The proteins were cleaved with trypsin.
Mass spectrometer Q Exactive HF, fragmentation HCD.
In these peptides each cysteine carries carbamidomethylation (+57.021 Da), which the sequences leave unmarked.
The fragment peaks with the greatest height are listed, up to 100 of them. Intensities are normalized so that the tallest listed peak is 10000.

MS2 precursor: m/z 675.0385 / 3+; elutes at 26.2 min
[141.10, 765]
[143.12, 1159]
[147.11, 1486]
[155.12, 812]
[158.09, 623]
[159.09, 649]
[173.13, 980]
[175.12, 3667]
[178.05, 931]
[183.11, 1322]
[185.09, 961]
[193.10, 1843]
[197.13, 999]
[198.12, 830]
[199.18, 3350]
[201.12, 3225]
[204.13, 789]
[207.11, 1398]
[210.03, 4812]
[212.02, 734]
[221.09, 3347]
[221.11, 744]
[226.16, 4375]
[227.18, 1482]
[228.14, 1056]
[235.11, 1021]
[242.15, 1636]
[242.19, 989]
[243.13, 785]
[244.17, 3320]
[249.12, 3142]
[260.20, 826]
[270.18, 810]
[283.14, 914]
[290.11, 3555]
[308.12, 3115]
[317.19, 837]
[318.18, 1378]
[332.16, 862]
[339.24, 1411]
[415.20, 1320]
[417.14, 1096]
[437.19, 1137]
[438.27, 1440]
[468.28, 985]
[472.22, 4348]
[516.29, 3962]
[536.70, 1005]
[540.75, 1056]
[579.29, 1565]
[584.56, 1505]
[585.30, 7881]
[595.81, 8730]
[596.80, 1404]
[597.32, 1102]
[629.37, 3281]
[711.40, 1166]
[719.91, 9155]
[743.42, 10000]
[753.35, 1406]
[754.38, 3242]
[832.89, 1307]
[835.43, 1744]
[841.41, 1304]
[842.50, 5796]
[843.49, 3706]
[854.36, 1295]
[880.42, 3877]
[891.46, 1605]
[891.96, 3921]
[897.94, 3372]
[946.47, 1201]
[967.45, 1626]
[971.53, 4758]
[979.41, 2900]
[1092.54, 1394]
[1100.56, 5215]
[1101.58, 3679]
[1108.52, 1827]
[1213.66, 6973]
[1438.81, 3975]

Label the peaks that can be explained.
y1 175.12, y4 516.29, y5 629.37, y6 743.42, y7 842.50, y8 971.53, y9 1100.56, y10 1213.66, y12 1438.81, y12++ 719.91, y15++ 891.46, b2 242.19, b5 585.30, y1-NH3 158.09, y12-NH3++ 711.40, internal-PKL 339.24, internal-PKLE 468.28, internal-KNND 472.22, internal-PKLEE 597.32

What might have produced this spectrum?
  IKNNDPKLEEVNLNNIR, 0.99

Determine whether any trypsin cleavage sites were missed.
After K2 and K7; 2 in total.

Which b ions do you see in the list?
b2 and b5.